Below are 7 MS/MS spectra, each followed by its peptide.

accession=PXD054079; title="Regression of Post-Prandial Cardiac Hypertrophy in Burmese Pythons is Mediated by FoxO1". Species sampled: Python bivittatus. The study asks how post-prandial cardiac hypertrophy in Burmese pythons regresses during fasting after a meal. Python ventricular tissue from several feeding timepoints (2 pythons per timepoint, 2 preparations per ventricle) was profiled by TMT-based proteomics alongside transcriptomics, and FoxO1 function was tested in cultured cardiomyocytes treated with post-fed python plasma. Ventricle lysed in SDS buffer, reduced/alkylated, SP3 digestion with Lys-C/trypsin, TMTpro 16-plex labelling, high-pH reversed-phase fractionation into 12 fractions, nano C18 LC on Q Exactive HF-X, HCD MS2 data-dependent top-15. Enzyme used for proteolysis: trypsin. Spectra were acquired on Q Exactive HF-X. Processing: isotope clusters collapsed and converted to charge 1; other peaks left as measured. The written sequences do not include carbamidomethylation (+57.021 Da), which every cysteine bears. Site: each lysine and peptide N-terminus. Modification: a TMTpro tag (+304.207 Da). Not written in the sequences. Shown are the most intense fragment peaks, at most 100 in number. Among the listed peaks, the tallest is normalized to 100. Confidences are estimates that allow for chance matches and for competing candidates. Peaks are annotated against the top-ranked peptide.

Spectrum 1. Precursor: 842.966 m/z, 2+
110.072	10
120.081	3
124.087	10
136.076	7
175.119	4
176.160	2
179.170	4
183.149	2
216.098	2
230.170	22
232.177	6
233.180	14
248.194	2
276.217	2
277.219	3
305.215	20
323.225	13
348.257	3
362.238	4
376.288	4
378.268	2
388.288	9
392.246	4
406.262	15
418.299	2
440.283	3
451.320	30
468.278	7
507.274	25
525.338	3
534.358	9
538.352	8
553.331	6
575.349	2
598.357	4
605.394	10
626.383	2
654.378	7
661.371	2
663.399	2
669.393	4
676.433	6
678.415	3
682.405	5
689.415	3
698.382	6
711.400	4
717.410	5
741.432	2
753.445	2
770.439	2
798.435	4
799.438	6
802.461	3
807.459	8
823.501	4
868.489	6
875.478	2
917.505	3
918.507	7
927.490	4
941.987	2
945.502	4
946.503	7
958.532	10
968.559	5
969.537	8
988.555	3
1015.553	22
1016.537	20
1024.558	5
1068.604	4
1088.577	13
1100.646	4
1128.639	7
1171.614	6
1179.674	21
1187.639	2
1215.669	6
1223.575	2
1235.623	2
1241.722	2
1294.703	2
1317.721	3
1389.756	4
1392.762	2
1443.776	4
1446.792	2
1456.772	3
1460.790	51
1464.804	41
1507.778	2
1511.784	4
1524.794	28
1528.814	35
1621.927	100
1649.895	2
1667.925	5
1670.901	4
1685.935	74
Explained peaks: 451.320 [y1 +K], 598.357 [y2 +M[Oxidation]], 669.393 [y3 +A], 406.262 [b1 +T], 553.331 [b2 +F], 654.378 [b3 +T], 711.400 [b4 +G], 798.435 [b5 +S], 945.502 [b6 +F], 1016.537 [b7 +A], 534.358 [y2-CH4SO], 605.394 [y3-CH4SO], 676.433 [y4-CH4SO], 823.501 [y5-CH4SO], 507.274 [y7-H2O(2+)], 1068.604 [y8-CH4SO], 1215.669 [y9-CH4SO], 927.490 [b6-H2O], 378.268 [a1], 525.338 [a2], 626.383 [a3], 770.439 [a5], 917.505 [a6], 120.081 [imm(F)], 305.215 [whole tag]
Rank 1: TFTGSFAAM[Oxidation]K, probability 0.99
PTMs: oxidation on M9
Calculated monoisotopic mass: 1683.9151 Da
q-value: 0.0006

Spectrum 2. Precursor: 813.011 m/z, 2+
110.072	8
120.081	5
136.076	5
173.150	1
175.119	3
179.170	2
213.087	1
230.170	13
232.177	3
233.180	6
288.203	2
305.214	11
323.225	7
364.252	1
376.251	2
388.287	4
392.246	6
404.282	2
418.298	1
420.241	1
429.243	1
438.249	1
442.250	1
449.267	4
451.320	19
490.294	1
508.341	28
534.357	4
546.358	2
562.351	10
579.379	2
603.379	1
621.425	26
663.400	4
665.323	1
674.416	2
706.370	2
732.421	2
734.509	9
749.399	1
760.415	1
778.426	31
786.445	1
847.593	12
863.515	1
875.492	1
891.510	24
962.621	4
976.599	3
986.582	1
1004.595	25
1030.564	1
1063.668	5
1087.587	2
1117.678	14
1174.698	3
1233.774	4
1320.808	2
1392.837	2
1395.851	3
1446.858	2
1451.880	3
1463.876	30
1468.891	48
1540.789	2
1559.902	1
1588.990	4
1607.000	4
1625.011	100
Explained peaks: 451.320 [y1 +K], 508.341 [y2 +G], 621.425 [y3 +L], 734.509 [y4 +I], 847.593 [y5 +L], 962.621 [y6 +D], 1063.668 [y7 +T], 1233.774 [y9 +GL], 392.246 [b1 +S], 449.267 [b2 +G], 562.351 [b3 +L], 663.400 [b4 +T], 778.426 [b5 +D], 891.510 [b6 +L], 1004.595 [b7 +I], 1117.678 [b8 +L], 1174.698 [b9 +G], 760.415 [b5-H2O], 986.582 [b7-H2O], 364.252 [a1], 534.357 [a3], 863.515 [a6], 976.599 [a7], 1625.011 [prec], 305.214 [whole tag]
Rank 1: SGLTDLILGK, probability 0.99
PTMs: only the fixed ones
Calculated monoisotopic mass: 1624.0057 Da
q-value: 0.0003

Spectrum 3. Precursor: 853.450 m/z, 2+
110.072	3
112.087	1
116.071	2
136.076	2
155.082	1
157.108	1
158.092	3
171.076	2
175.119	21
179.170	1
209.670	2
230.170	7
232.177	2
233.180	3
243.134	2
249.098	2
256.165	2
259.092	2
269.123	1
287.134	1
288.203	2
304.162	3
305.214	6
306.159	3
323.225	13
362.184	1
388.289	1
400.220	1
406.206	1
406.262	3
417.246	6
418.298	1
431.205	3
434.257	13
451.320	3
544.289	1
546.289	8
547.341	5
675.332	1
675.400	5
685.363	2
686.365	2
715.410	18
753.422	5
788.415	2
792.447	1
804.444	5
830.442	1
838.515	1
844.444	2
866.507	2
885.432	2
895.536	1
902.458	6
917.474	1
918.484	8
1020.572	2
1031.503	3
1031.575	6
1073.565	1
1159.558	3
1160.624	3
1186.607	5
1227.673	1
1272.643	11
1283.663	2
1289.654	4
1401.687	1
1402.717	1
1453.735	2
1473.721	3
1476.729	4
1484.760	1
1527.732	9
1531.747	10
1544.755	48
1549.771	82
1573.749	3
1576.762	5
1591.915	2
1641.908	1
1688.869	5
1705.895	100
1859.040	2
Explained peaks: 175.119 [y1 +R], 304.162 [y2 +E], 417.246 [y3 +I], 546.289 [y4 +E], 675.332 [y5 +E], 788.415 [y6 +L], 902.458 [y7 +N], 1031.503 [y8 +E], 1159.558 [y9 +Q], 1272.643 [y10 +L], 434.257 [b1 +E], 547.341 [b2 +L], 675.400 [b3 +Q], 804.444 [b4 +E], 918.484 [b5 +N], 1031.575 [b6 +L], 1289.654 [b8 +EE], 157.108 [y1-H2O], 158.092 [y1-NH3], 287.134 [y2-NH3], 400.220 [y3-NH3], 885.432 [y7-NH3], 406.262 [a1], 844.444 [prec-H2O(2+)], 1705.895 [prec], 112.087 [imm(R-NH3)], 305.214 [whole tag]
Rank 1: ELQENLEEIER, probability 0.99
PTMs: only the fixed ones
Calculated monoisotopic mass: 1704.8855 Da
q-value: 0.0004

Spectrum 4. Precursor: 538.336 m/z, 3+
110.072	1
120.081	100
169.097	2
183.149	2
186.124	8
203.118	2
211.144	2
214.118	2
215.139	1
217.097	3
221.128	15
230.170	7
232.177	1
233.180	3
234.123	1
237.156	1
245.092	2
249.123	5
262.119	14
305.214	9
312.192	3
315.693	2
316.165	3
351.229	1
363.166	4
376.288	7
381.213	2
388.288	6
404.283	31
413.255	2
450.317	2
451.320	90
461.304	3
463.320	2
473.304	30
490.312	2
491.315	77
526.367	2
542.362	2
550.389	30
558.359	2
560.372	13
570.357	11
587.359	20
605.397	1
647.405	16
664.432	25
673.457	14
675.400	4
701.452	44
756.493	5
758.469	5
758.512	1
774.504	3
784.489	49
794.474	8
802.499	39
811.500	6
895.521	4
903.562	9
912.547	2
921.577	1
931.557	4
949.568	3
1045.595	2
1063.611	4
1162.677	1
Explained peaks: 451.320 [y1 +K], 550.389 [y2 +V], 664.432 [y3 +N], 811.500 [y4 +F], 912.547 [y5 +T], 404.283 [b1 +V], 491.315 [b2 +S], 701.452 [b4 +PL], 802.499 [b5 +T], 949.568 [b6 +F], 1063.611 [b7 +N], 1162.677 [b8 +V], 647.405 [y3-NH3], 794.474 [y4-NH3], 895.521 [y5-NH3], 473.304 [b2-H2O], 570.357 [b3-H2O], 784.489 [b5-H2O], 931.557 [b6-H2O], 1045.595 [b7-H2O], 376.288 [a1], 463.320 [a2], 560.372 [a3], 673.457 [a4], 774.504 [a5], 921.577 [a6], 183.149 [int. PL-CO], 186.124 [int. NV-CO], 211.144 [int. PL], 214.118 [int. NV], 215.139 [int. LT], 221.128 [int. TF-CO], 234.123 [int. FN-CO], 249.123 [int. TF], 262.119 [int. FN], 312.192 [int. PLT], 363.166 [int. TFN], 120.081 [imm(F)], 305.214 [whole tag]
Rank 1: VSPLTFNVK, probability 0.99
PTMs: only the fixed ones
Calculated monoisotopic mass: 1611.9845 Da
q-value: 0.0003

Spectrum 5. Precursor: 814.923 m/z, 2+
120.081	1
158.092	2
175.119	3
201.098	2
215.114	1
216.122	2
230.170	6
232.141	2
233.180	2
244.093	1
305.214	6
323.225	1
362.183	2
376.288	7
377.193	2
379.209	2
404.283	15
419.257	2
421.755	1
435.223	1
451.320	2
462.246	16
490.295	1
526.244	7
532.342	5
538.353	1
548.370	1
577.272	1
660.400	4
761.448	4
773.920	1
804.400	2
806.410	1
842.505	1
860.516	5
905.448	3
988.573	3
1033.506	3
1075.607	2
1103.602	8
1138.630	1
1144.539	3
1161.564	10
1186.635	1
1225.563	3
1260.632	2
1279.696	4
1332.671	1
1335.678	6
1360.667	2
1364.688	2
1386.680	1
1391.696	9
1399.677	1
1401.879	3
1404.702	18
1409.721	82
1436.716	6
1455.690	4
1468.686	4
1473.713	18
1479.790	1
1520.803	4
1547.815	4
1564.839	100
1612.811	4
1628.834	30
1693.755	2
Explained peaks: 175.119 [y1 +R], 232.141 [y2 +G], 379.209 [y3 +F], 526.244 [y4 +M[Oxidation]], 1225.563 [y10], 404.283 [b1 +V], 532.342 [b2 +Q], 660.400 [b3 +Q], 761.448 [b4 +T], 860.516 [b5 +V], 988.573 [b6 +Q], 1103.602 [b7 +D], 158.092 [y1-NH3], 215.114 [y2-NH3], 362.183 [y3-NH3], 462.246 [y4-CH4SO], 577.272 [y5-CH4SO], 804.400 [y7-CH4SO], 905.448 [y8-CH4SO], 1033.506 [y9-CH4SO], 1161.564 [y10-CH4SO], 842.505 [b5-H2O], 1186.635 [b8-CH4SO], 1436.716 [b10-H2O], 376.288 [a1], 1075.607 [a7], 806.410 [prec-NH3(2+)], 1628.834 [prec], 120.081 [imm(F)], 305.214 [whole tag]
Rank 1: VQQTVQDM[Oxidation]FGR, probability 0.99
PTMs: oxidation on M8
Calculated monoisotopic mass: 1627.8313 Da
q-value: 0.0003

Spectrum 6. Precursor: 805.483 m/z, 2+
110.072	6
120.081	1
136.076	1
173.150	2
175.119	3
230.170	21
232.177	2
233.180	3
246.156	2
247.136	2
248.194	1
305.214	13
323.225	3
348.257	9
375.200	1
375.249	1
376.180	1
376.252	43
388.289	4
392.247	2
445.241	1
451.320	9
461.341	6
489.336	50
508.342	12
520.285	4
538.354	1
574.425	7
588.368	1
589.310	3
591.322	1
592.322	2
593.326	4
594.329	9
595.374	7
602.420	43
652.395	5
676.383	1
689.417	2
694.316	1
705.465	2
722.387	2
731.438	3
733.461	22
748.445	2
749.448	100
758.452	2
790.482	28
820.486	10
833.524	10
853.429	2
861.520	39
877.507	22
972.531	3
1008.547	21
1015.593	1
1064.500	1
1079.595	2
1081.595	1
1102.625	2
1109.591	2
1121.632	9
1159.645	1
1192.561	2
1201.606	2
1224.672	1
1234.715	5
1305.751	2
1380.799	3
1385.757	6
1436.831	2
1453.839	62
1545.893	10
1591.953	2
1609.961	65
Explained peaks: 451.320 [y1 +K], 508.342 [y2 +G], 595.374 [y3 +S], 652.395 [y4 +G], 749.448 [y5 +P], 820.486 [y6 +A], 877.507 [y7 +G], 1008.547 [y8 +M], 1121.632 [y9 +I], 1234.715 [y10 +L], 376.252 [b1 +A], 489.336 [b2 +L], 602.420 [b3 +I], 733.461 [b4 +M], 790.482 [b5 +G], 861.520 [b6 +A], 1015.593 [b8 +PG], 1102.625 [b9 +S], 1159.645 [b10 +G], 731.438 [y5-H2O], 348.257 [a1], 461.341 [a2], 574.425 [a3], 705.465 [a4], 833.524 [a6], 1609.961 [prec], 305.214 [whole tag]
Rank 1: ALIMGAPGSGK, probability 0.99
PTMs: only the fixed ones
Calculated monoisotopic mass: 1608.9518 Da
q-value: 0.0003

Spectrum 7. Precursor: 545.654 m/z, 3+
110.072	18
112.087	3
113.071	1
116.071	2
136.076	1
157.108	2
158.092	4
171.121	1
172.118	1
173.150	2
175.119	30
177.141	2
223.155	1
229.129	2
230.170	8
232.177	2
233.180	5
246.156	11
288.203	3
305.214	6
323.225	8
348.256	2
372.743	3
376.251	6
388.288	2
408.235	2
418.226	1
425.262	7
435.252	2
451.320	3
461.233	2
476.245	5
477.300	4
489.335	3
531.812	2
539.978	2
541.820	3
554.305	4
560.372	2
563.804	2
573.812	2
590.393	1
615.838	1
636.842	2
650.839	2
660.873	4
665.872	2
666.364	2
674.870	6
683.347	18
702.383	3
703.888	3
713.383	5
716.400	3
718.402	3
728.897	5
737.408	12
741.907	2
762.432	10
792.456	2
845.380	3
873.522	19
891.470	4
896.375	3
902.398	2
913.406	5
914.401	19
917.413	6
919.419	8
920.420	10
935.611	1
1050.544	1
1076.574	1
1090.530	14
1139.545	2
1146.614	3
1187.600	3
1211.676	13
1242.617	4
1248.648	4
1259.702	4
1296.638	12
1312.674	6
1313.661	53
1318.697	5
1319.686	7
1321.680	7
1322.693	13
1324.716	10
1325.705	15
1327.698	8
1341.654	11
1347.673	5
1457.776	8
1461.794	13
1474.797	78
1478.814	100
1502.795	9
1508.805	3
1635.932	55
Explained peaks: 175.119 [y1 +R], 372.743 [y3(2+) +HK], 873.522 [y4 +E], 1146.614 [y7 +ASD], 573.812 [y7(2+)], 1259.702 [y8 +I], 376.251 [b1 +A], 489.335 [b2 +I], 560.372 [b3 +A], 762.432 [b5 +SD], 891.470 [b6 +E], 157.108 [y1-H2O], 158.092 [y1-NH3], 590.393 [y2-NH3], 348.256 [a1], 539.978 [prec-NH3(3+)], 110.072 [imm(H)], 112.087 [imm(R-NH3)], 305.214 [whole tag]
Rank 1: AIASDEHKR, probability 0.90
PTMs: only the fixed ones
Calculated monoisotopic mass: 1633.9397 Da
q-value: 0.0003